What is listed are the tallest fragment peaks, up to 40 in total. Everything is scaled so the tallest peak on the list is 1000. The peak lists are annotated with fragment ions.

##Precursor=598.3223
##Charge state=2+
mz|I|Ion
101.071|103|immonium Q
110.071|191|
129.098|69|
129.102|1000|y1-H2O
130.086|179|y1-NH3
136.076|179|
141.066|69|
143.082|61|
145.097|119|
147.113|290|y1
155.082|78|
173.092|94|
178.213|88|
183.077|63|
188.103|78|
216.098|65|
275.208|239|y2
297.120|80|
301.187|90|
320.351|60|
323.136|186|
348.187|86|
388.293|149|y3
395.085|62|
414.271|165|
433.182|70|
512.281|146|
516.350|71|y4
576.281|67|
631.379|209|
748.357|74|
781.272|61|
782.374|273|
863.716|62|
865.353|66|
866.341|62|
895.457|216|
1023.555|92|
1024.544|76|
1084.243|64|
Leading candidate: KET[Phospho]LQQLKK (confident)
Precursor mass error: -6.1 ppm; Backbone bonds with an ion: 4 of 8; Observed mass: 1194.630 Da

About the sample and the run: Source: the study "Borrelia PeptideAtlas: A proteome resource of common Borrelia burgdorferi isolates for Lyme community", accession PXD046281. Sample: Borreliella burgdorferi. Sample conditions: run type: fraction series; strain: B31-5A4; extract: total proteome, high pH reversed-phase fractionation; fraction: fraction 14.